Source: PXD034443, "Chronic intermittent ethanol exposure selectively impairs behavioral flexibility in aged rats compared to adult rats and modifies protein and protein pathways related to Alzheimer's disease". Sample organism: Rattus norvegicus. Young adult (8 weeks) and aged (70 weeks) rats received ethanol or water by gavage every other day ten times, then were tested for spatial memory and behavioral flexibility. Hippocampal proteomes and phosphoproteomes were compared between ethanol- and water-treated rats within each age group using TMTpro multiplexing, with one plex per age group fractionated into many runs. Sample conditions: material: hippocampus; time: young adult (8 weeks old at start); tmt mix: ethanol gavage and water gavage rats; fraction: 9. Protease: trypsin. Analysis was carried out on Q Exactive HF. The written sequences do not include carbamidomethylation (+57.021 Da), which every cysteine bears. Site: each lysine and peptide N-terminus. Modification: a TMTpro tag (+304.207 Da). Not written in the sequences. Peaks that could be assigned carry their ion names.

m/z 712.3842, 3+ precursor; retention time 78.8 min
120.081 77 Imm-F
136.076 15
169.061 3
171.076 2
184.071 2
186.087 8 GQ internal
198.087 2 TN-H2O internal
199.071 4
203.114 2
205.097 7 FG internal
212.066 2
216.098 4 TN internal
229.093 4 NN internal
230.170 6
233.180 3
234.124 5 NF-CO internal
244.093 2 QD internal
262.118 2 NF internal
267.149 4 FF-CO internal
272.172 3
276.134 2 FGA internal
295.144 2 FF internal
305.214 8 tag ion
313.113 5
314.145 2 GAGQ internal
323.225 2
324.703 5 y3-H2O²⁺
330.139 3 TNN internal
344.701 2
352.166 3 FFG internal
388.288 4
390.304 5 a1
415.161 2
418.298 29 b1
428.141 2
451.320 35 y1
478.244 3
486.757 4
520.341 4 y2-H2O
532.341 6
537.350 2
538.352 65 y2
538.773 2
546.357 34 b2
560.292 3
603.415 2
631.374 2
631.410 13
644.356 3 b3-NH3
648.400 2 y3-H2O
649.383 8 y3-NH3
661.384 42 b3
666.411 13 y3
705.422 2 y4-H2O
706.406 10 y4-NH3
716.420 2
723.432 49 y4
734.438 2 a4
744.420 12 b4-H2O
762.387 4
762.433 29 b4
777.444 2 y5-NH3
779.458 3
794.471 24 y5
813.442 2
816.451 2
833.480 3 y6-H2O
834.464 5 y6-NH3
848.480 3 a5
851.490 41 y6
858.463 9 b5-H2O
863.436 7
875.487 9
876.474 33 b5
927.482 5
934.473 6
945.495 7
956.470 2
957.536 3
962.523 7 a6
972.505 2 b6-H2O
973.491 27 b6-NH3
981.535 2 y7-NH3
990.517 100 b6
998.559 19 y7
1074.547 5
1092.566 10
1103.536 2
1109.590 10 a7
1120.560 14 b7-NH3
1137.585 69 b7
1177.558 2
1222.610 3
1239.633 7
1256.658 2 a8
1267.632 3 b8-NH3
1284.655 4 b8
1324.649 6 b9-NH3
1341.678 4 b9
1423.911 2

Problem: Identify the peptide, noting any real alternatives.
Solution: LQDTNNFFGAGQSK
Assignment confidence: confident, 99%